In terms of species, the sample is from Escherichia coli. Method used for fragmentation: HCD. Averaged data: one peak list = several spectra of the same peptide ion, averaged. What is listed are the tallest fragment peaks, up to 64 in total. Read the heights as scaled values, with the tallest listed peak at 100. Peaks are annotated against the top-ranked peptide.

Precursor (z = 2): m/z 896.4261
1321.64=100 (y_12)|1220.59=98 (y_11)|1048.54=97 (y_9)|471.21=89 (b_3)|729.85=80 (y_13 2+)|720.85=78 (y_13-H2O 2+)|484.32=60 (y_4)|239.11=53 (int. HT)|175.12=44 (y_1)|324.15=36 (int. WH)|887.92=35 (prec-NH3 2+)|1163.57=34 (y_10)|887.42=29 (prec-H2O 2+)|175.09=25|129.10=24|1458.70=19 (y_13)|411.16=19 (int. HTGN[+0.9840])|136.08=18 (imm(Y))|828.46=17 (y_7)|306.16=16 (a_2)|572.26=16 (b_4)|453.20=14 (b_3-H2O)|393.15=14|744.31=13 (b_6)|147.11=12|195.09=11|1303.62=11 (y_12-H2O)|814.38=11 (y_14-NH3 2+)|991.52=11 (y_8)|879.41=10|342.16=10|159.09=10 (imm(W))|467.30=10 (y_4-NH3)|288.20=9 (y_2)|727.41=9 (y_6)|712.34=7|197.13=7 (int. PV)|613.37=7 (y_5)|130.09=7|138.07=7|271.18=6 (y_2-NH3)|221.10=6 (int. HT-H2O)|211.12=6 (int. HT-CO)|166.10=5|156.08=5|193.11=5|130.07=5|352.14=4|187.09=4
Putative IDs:
1. FWHTGN[+0.9840]GYTNEPVLR [99%]
Calculated monoisotopic mass: 1790.8376 Da
Order not shown by the fragments: F1-W2, P12-V13